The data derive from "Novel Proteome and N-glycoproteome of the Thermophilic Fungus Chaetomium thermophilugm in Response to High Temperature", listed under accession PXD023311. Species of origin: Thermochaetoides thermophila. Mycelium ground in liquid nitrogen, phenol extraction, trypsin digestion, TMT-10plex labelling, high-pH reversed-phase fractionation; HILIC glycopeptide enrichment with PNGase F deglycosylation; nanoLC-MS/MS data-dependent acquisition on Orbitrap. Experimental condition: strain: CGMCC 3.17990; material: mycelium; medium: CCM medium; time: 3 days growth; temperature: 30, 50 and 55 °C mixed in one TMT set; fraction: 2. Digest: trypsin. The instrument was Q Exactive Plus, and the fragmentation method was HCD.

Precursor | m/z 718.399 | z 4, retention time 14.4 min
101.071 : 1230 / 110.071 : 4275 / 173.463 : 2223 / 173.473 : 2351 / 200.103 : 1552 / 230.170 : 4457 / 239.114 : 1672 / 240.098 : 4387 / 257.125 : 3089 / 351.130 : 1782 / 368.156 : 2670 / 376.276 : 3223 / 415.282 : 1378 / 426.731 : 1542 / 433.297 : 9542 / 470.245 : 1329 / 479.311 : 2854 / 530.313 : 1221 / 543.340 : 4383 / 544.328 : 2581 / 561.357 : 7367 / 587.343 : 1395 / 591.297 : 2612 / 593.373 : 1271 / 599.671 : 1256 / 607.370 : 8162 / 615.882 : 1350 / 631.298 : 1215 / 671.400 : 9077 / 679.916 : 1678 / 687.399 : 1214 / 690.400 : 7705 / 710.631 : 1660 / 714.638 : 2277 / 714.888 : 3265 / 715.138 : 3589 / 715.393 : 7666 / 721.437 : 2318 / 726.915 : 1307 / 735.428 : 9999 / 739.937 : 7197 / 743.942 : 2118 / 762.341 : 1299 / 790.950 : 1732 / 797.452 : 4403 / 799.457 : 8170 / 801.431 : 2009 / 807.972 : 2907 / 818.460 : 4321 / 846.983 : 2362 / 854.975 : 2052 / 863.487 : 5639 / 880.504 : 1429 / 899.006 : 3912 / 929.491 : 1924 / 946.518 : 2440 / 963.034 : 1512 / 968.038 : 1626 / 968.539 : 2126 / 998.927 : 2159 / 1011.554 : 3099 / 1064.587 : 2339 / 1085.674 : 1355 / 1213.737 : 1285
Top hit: [+229.1629]-K[+229.1629]LEQQQQQQQAQQQEQGK[+229.1629]
Reliability: 99%
Modifications: a TMT 6/10/11-plex tag on the N-terminus, a TMT 6/10/11-plex tag on K1 and a TMT 6/10/11-plex tag on K18; Formula: C112[13C]12H207N34[15N]3O40; Share of listed intensity explained: 56%; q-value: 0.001
Ion assignments:
y(1) +K[+229.1629]: 376.276
y(2) +G: 433.297
y(3) +Q: 561.357
y(4) +E: 690.400
y(5) +Q: 818.460
y(6) +Q: 946.518
b(3)++ +[+229.1629]-K[+229.1629]LE: 415.282
b(4)++ +Q: 479.311
b(5) +Q: 1085.674
b(5)++: 543.340
b(6) +Q: 1213.737
b(6)++: 607.370
b(7)++ +Q: 671.400
b(8)++ +Q: 735.428
b(9)++ +Q: 799.457
b(10)++ +Q: 863.487
b(11)++ +A: 899.006
b(12)++ +Q: 963.034
y(3)-NH3: 544.328
y(5)-NH3: 801.431
y(6)-NH3: 929.491
b(8)-NH3++: 726.915
b(9)-NH3++: 790.950
b(10)-NH3++: 854.975
internal-QA: 200.103
internal-QQ: 257.125
imm. Q: 101.071
cleaved tag: 230.170